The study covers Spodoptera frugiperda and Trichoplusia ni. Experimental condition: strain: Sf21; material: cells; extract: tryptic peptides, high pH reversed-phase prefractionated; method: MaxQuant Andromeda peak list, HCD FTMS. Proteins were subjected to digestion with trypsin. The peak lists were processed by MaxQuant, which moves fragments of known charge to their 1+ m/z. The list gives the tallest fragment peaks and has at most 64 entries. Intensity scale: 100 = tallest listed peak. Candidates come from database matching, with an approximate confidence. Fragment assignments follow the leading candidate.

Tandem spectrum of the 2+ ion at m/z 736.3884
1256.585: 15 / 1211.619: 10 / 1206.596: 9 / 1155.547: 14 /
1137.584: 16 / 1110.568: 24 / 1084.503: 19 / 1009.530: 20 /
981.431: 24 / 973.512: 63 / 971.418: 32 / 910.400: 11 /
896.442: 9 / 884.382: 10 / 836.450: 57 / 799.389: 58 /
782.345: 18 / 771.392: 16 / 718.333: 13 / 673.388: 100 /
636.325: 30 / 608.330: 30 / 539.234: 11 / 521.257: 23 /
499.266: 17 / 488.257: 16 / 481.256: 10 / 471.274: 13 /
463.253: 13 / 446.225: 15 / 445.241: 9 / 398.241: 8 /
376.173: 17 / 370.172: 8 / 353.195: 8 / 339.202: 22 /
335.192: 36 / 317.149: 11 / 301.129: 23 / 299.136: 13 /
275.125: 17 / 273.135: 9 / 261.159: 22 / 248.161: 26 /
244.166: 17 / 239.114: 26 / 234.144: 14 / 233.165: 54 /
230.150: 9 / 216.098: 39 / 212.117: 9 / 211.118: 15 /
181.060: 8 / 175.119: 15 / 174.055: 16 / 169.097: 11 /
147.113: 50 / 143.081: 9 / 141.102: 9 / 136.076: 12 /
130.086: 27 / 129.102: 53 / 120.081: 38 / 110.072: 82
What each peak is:
m/z 147.113: y1 +K
m/z 248.161: y2 +T
m/z 335.192: y3 +S
m/z 463.253: y4 +Q
m/z 673.388: y6 +PL
m/z 836.450: y7 +Y
m/z 973.512: y8 +H
m/z 1110.568: y9 +H
m/z 1211.619: y10 +T
m/z 261.159: b2 +FI
m/z 499.266: b4 +TH
m/z 636.325: b5 +H
m/z 799.389: b6 +Y
m/z 896.442: b7 +P
m/z 1009.530: b8 +L
m/z 1137.584: b9 +Q
m/z 129.102: y1-18
m/z 130.086: y1-17
m/z 230.150: y2-18
m/z 445.241: y4-18
m/z 446.225: y4-17
m/z 481.256: b4-18
m/z 1206.596: b10-18
m/z 233.165: a2
m/z 471.274: a4
m/z 608.330: a5
m/z 771.392: a6
m/z 211.118: int TH-28
m/z 216.098: int QS
m/z 239.114: int TH
m/z 273.135: int HY-28
m/z 275.125: int HH
m/z 301.129: int HY
m/z 339.202: int PLQ
m/z 376.173: int THH
m/z 539.234: int THHY
m/z 110.072: imm H
m/z 120.081: imm F
m/z 136.076: imm Y
Call: FITHHYPLQSTK
Confidence in the match: high, 99%
Mods: none
Elemental formula: C69H102N18O18
Theoretical neutral mass: 1470.7619 Da
Cleavages seen: 10 of 11
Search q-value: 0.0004
Observed mass: 1470.762 Da